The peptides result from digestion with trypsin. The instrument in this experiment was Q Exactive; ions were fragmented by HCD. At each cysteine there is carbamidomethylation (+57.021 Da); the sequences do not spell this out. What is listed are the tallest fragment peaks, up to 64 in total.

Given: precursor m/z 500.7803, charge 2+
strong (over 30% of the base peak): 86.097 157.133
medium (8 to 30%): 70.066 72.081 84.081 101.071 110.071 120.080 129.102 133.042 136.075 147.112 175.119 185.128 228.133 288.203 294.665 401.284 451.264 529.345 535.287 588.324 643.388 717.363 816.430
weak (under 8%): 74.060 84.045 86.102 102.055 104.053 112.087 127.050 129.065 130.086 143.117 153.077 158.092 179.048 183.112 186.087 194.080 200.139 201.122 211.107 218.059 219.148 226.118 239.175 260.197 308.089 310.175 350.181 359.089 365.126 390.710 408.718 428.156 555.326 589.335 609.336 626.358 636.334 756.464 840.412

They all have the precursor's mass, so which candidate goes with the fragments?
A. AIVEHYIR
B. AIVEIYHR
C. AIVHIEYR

Answer: A

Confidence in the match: 99%
Identified fragments: Imm-V at 72.08, Imm-E-H2O at 84.05, Imm-L/I at 86.10, Imm-E at 102.06, Imm-H at 110.07, Imm-R-NH3 at 112.09, Imm-Y at 136.08, a2 at 157.13, y1-NH3 at 158.09, y1 at 175.12, b2 at 185.13, y2 at 288.20, y4²⁺ at 294.67, y5-H2O²⁺ at 350.18, y6²⁺ at 408.72, y3 at 451.26, y4 at 588.32, y5 at 717.36, y6 at 816.43